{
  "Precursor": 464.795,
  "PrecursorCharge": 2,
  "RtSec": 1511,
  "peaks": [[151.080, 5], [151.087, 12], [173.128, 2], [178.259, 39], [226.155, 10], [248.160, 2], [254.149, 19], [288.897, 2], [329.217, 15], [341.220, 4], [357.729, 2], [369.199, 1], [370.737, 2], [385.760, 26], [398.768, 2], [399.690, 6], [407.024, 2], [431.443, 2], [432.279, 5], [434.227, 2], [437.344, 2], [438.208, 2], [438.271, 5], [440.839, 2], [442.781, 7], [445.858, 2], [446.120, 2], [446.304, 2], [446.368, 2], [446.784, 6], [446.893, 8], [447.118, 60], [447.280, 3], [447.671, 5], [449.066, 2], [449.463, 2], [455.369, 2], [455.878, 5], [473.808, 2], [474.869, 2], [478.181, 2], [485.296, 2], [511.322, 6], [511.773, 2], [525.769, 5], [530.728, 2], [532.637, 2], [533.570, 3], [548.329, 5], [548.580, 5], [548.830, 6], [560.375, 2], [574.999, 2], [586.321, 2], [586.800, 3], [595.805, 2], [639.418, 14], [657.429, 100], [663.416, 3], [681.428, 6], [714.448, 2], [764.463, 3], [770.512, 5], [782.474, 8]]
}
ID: GTLPKALTK (confidence 99%)
Elemental formula: C42H77N11O12 | Calculated mass: 927.5753 Da | Intensity explained: 48% | Bonds covered: 6 of 8 | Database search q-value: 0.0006 | From protein: Kinase suppressor of Ras 1 (KSR1, Q8IVT5)
Assigned peaks: y2 at 248.160, y4 at 432.279, y5 at 560.375, y6 at 657.429, y6(2+) at 329.217, y7 at 770.512, y7(2+) at 385.760, b7 at 681.428, b7(2+) at 341.220, b8 at 782.474, y6-H2O at 639.418, b3-H2O at 254.149, b7-H2O at 663.416, b8-H2O at 764.463, internal PK at 226.155, internal PKALT at 511.322

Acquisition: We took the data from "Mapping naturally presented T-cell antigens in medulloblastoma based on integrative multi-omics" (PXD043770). The sample was sourced from Homo sapiens. Data were acquired on peptides that had not been treated with a protease. The fragmentation method was CID, and the measurements were made on Orbitrap Fusion Lumos.